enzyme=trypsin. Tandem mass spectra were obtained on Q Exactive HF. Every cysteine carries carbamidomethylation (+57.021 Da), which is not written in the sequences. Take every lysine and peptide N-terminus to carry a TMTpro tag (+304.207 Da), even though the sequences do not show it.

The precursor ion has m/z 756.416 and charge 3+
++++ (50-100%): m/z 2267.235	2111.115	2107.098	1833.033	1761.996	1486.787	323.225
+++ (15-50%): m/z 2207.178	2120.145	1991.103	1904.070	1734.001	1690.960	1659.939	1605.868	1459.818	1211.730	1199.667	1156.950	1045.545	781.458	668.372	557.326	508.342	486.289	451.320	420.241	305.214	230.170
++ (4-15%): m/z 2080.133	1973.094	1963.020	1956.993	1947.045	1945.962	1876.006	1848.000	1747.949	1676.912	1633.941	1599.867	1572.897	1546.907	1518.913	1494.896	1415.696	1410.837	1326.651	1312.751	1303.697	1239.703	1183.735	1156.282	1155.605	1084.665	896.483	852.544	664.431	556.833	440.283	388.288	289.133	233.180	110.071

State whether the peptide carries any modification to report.
No modifications to list.

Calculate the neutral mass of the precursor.
With 1.00728 as the proton mass, (m/z − 1.00728) × 3 = 2266.226 Da.

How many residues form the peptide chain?
A total of 11 residues.

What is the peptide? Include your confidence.
DKPYVCDICGK (confident)

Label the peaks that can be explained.
| m/z | ion |
|---|---|
| 451.320 | y1 +K |
| 508.342 | y2 +G |
| 668.372 | y3 +C |
| 781.458 | y4 +I |
| 896.483 | y5 +D |
| 1415.696 | y9 |
| 1848.000 | y10 +K |
| 420.241 | b1 +D |
| 852.544 | b2 +K |
| 556.833 | b4^2 +PY |
| 1211.730 | b5 +V |
| 1486.787 | b7 +CD |
| 1599.867 | b8 +I |
| 1183.735 | a5 |
| 2267.235 | precursor |
| 305.214 | intact tag |